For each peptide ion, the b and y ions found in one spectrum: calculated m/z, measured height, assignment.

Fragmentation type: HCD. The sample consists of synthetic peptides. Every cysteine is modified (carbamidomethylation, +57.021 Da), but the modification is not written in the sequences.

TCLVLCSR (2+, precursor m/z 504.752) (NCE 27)
175.119 20 y1
262.086 619 b2
262.151 40 y2
375.170 290 b3
422.182 190 y3
454.228 70 y7^2
474.238 100 b4
535.266 569 y4
634.334 699 y5
747.418 999 y6
907.449 40 y7

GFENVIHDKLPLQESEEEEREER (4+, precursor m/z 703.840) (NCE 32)
175.119 80 y1
205.097 210 b2
295.156 40 y4^2
304.162 140 y2
334.140 40 b3
359.678 100 y5^2
424.199 40 y6^2
433.204 20 y3
448.183 40 b4
488.720 50 y7^2
520.762 10 b9^2
547.251 60 b5
553.241 20 y8^2
553.920 290 y13^3
577.304 80 b10^2
591.615 40 y14^3
596.757 130 y9^2
625.830 30 b11^2
634.313 20 y15^3
661.279 170 y10^2
672.655 20 y16^3
682.372 20 b12^2
718.348 350 y5
725.308 370 y11^2
756.036 210 y18^3
781.850 220 y12^2
789.059 60 y19^3
797.394 30 b7
827.073 150 y20^3
830.376 999 y13^2
847.390 10 y6
870.088 250 y21^3
886.919 140 y14^2
912.421 30 b8
950.966 160 y15^2
1008.479 170 y16^2
1040.516 70 b9
1077.009 100 y17^2
1133.551 20 y18^2
1153.600 90 b10

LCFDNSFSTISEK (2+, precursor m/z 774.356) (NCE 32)
147.113 170 y1
274.122 999 b2
276.155 100 y2
363.187 699 y3
421.190 50 b3
476.271 230 y4
536.217 50 b4
577.319 220 y5
664.351 460 y6
717.814 40 y12^2
737.292 30 b6
811.420 350 y7
898.452 330 y8
1012.495 330 y9
1127.521 519 y10
1274.590 859 y11
1434.621 60 y12

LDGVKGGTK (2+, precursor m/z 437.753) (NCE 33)
147.113 420 y1
229.118 270 b2
245.653 40 y5^2
248.160 110 y2
286.140 210 b3
295.187 20 y6^2
305.182 90 y3
323.698 480 y7^2
362.203 629 y4
381.211 430 y8^2
385.208 20 b4
490.298 659 y5
589.367 90 y6
646.388 819 y7
728.394 50 b8
761.415 999 y8

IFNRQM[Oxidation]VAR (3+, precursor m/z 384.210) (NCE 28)
175.119 50 y1
246.156 20 y2
261.160 20 b2
345.224 10 y3
388.713 20 y6^2
445.735 490 y7^2
492.260 10 y4
519.269 999 y8^2

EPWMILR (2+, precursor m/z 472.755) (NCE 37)
175.119 659 y1
288.203 509 y2
401.287 659 y3
532.328 999 y4
718.407 719 y5
815.460 20 y6

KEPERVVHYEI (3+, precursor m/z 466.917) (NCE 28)
132.102 260 y1
258.145 50 b2
261.145 50 y2
380.205 70 y6^2
419.743 40 b7^2
424.208 90 y3
458.256 30 y7^2
488.272 999 b8^2
569.804 320 b9^2
571.304 490 y9^2
634.325 320 b10^2
635.825 120 y10^2
838.478 20 b7
975.537 20 b8